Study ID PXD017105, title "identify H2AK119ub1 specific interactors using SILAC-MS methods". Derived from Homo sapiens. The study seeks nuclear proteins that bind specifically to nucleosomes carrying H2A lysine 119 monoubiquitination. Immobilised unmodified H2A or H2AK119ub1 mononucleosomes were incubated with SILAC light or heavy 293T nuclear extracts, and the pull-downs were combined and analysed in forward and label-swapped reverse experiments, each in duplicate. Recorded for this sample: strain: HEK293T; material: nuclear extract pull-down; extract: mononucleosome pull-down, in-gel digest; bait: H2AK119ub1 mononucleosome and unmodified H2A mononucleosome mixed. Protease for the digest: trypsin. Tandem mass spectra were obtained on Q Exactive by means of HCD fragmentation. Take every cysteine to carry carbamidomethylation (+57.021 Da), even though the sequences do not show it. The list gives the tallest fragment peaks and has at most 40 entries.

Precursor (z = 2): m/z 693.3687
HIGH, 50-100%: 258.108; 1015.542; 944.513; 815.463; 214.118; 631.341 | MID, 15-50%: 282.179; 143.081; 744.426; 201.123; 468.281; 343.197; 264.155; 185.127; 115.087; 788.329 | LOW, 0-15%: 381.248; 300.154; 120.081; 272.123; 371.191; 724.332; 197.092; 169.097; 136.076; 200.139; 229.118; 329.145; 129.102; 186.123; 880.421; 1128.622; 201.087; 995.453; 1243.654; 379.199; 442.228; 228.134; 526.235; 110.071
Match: AADIAEALYSVPR[+10.0083] (99%)
PTMs: a heavy SILAC label on R13; Precursor mass error: +0.2 ppm; Matched intensity: 75%
What each peak is:
  115.09 a2
  136.08 Y immonium
  143.08 b2
  185.13 y1
  201.09 int. AE
  201.12 int. DI-CO
  229.12 int. DI
  258.11 b3
  272.12 int. AEA
  282.18 y2
  300.15 int. ADI
  343.20 a4
  371.19 b4
  381.25 y3
  442.23 b5
  468.28 y4
  631.34 y5
  744.43 y6
  815.46 y7
  944.51 y8
  1015.54 y9
  1128.62 y10
  1243.65 y11